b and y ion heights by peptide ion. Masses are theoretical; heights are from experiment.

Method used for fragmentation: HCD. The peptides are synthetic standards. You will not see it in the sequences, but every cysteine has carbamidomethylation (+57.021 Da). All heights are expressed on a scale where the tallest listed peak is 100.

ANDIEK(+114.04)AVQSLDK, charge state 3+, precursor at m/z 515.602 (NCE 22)
147.113 ... 6% y1, 186.087 ... 27% b2, 262.140 ... 7% y2, 295.661 ... 8% y5++, 301.114 ... 28% b3, 345.195 ... 13% y6++, 375.224 ... 4% y3, 380.714 ... 2% y7++, 393.193 ... 10% b6++, 414.198 ... 10% b4
428.712 ... 12% b7++, 462.256 ... 39% y4, 478.246 ... 11% b8++, 501.783 ... 25% y8++, 542.275 ... 9% b9++, 543.241 ... 13% b5, 566.304 ... 40% y9++, 590.314 ... 100% y5, 622.846 ... 30% y10++, 680.359 ... 87% y11++
689.383 ... 38% y6, 699.847 ... 9% b12++, 737.381 ... 33% y12++, 760.420 ... 29% y7, 785.379 ... 6% b6, 856.416 ... 34% b7, 955.484 ... 8% b8, 1002.558 ... 3% y8, 1131.600 ... 3% y9

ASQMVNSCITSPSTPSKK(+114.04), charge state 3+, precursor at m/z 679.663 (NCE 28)
131.081 ... 5% y1++, 159.076 ... 7% b2, 261.156 ... 8% y1, 287.135 ... 15% b3, 287.171 ... 6% y4++, 389.251 ... 5% y2, 418.175 ... 17% b4, 429.738 ... 60% y7++, 473.254 ... 11% y8++, 476.283 ... 4% y3
517.244 ... 16% b5, 573.336 ... 68% y4, 631.287 ... 5% b6, 660.335 ... 6% y11++, 674.383 ... 17% y5, 703.851 ... 8% y12++, 760.872 ... 12% y13++, 761.415 ... 19% y6, 810.406 ... 10% y14++, 858.468 ... 100% y7
875.927 ... 14% y15++, 878.349 ... 11% b8, 945.500 ... 34% y8, 991.434 ... 5% b9, 1046.548 ... 29% y9, 1092.481 ... 5% b10, 1159.632 ... 6% y10, 1179.513 ... 4% b11, 1406.694 ... 4% y12

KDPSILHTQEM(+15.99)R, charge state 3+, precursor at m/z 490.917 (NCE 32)
175.119 ... 11% y1, 244.129 ... 31% b2, 322.154 ... 13% y2, 340.655 ... 3% y5++, 396.224 ... 6% b7++, 409.185 ... 18% y6++, 428.214 ... 2% b4, 446.748 ... 3% b8++, 451.197 ... 6% y3, 465.727 ... 14% y7++
522.269 ... 8% y8++, 541.298 ... 9% b5, 565.785 ... 17% y9++, 575.299 ... 2% b10++, 579.255 ... 15% y4, 614.311 ... 100% y10++, 654.382 ... 13% b6, 671.825 ... 20% y11++, 680.303 ... 42% y5, 791.441 ... 2% b7
817.362 ... 42% y6, 930.446 ... 22% y7, 1043.530 ... 2% y8, 1130.562 ... 3% y9

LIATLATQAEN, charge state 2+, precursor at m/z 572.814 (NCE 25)
133.061 ... 100% y1, 227.175 ... 21% b2, 262.103 ... 14% y2, 298.213 ... 10% b3, 333.140 ... 15% y3, 399.260 ... 14% b4, 461.199 ... 11% y4, 512.344 ... 9% b5, 562.247 ... 18% y5, 583.381 ... 12% b6
633.284 ... 9% y6, 684.429 ... 6% b7, 746.368 ... 4% y7, 812.488 ... 11% b8, 847.416 ... 3% y8, 883.525 ... 12% b9, 918.453 ... 15% y9

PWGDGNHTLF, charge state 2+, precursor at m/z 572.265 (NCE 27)
166.086 ... 16% y1, 279.170 ... 14% y2, 284.139 ... 52% b2, 341.161 ... 6% b3, 380.218 ... 2% y3, 382.659 ... 23% b7++, 433.183 ... 100% b8++, 456.188 ... 10% b4, 489.725 ... 47% b9++, 517.277 ... 5% y4
523.738 ... 8% y9++, 627.252 ... 5% b6, 688.341 ... 9% y6, 764.311 ... 16% b7, 803.368 ... 5% y7, 860.390 ... 74% y8, 865.359 ... 14% b8, 978.443 ... 4% b9, 1046.469 ... 38% y9

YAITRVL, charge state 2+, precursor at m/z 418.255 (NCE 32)
132.102 ... 2% y1, 231.170 ... 1% y2, 235.108 ... 21% b2, 303.174 ... 2% b5++, 387.271 ... 5% y3, 488.319 ... 55% y4, 601.403 ... 100% y5, 605.341 ... 2% b5, 672.440 ... 76% y6

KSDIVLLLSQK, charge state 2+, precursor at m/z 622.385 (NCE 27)
147.113 ... 30% y1, 216.134 ... 21% b2, 275.171 ... 13% y2, 331.161 ... 32% b3, 362.203 ... 60% y3, 385.245 ... 4% b7++, 441.787 ... 4% b8++, 444.245 ... 23% b4, 475.287 ... 40% y4, 485.303 ... 4% b9++
543.314 ... 30% b5, 588.372 ... 40% y5, 656.398 ... 27% b6, 701.456 ... 60% y6, 769.482 ... 36% b7, 800.524 ... 58% y7, 882.566 ... 29% b8, 913.608 ... 26% y8, 969.598 ... 14% b9, 1028.635 ... 40% y9
1097.656 ... 17% b10, 1115.667 ... 100% y10

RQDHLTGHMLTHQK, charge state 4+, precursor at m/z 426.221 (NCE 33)
147.113 ... 19% y1, 206.619 ... 2% y3++, 269.130 ... 42% b4++, 275.171 ... 22% y2, 285.167 ... 7% b2, 315.827 ... 16% b8+++, 325.672 ... 12% b5++, 359.507 ... 4% b9+++, 376.196 ... 10% b6++, 379.205 ... 3% y6++
397.201 ... 2% b10+++, 400.194 ... 75% b3, 404.707 ... 31% b7++, 412.230 ... 20% y3, 434.896 ... 2% y11+++, 447.734 ... 11% y7++, 473.236 ... 100% b8++, 476.245 ... 7% y8++, 476.570 ... 2% b12+++, 513.278 ... 44% y4
519.256 ... 9% b13+++, 526.769 ... 16% y9++, 537.253 ... 74% b4, 538.756 ... 28% b9++, 583.311 ... 6% y10++, 595.298 ... 11% b10++, 626.362 ... 31% y5, 645.822 ... 7% b11++, 650.337 ... 18% b5, 751.385 ... 14% b6
757.403 ... 16% y6, 778.381 ... 3% b13++, 808.406 ... 43% b7, 945.465 ... 3% b8, 951.483 ... 2% y8

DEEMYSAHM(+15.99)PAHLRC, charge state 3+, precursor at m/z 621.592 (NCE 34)
179.048 ... 50% y1, 245.077 ... 98% b2, 293.150 ... 3% y4++, 335.150 ... 8% y2, 374.119 ... 57% b3, 377.195 ... 5% y6++, 448.234 ... 14% y3, 450.713 ... 8% y7++, 505.160 ... 4% b4, 519.242 ... 25% y8++
554.761 ... 10% y9++, 585.293 ... 20% y4, 598.277 ... 29% y10++, 656.330 ... 8% y5, 679.808 ... 35% y11++, 745.328 ... 17% y12++, 753.382 ... 100% y6, 809.850 ... 8% y13++, 900.418 ... 13% y7, 1037.477 ... 4% y8
1108.514 ... 2% y9

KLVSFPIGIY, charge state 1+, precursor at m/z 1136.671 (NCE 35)
182.081 ... 12% y1, 242.186 ... 9% b2, 295.165 ... 3% y2, 341.255 ... 30% b3, 352.187 ... 7% y3, 428.287 ... 12% b4, 465.271 ... 4% y4, 562.324 ... 87% y5, 575.355 ... 100% b5, 672.408 ... 12% b6
709.392 ... 19% y6, 785.492 ... 17% b7, 842.513 ... 12% b8, 955.598 ... 19% b9

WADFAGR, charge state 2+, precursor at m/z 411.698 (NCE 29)
175.119 ... 10% y1, 232.140 ... 9% y2, 258.124 ... 7% b2, 303.178 ... 16% y3, 373.151 ... 2% b3, 450.246 ... 69% y4, 565.273 ... 89% y5, 636.310 ... 100% y6

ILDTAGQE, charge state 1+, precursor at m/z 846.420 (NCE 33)
227.175 ... 68% b2, 276.119 ... 52% y2, 333.140 ... 42% y3, 342.202 ... 100% b3, 404.178 ... 24% y4, 443.250 ... 50% b4, 505.225 ... 25% y5, 514.287 ... 45% b5, 620.252 ... 13% y6, 699.367 ... 15% b7

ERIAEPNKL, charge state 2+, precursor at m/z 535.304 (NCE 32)
132.102 ... 2% y1, 260.197 ... 19% y2, 286.151 ... 7% b2, 348.687 ... 1% b6++, 374.240 ... 2% y3, 399.235 ... 3% b3, 469.756 ... 4% b8++, 470.272 ... 19% b4, 470.782 ... 2% y8++, 471.293 ... 14% y4
599.315 ... 100% b5, 671.372 ... 2% y6, 696.367 ... 5% b6, 784.456 ... 2% y7, 810.410 ... 59% b7, 938.505 ... 4% b8